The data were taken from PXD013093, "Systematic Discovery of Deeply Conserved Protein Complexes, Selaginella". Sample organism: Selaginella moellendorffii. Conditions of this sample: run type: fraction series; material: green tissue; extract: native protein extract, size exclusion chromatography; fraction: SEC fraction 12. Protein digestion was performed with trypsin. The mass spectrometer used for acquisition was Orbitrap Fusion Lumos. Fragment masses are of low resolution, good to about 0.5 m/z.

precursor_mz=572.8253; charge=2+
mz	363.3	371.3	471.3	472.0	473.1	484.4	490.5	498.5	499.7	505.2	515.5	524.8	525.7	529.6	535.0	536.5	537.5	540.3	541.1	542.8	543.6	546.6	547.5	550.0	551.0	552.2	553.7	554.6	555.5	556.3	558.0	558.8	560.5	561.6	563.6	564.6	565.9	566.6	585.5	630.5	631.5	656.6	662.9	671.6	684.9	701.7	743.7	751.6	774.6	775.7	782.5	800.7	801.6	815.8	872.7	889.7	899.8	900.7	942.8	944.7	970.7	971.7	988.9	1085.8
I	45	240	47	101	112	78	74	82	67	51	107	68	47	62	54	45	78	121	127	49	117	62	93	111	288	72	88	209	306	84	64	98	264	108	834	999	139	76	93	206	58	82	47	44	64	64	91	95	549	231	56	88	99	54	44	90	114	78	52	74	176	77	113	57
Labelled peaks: 560.5 y5, 774.6 y7, 889.7 y8, 371.3 b3, 484.4 b4, 585.5 b5, 899.8 b8, 970.7 b9, 782.5 b7-H2O, 942.8 a9, 563.6 p-H2O²⁺, 561.6 y5 M+1, 775.7 y7 M+1, 900.7 b8 M+1
Candidate: RVDLTSQVAR
Match confidence: confident, 99%
Modifications: none; Theoretical neutral mass: 1143.6360 Da; Mass error: +0.0 ppm; Share of listed intensity explained: 35%; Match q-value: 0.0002; Precursor neutral mass: 1143.636 Da; Order taken from the database: R1-V2, S6-V8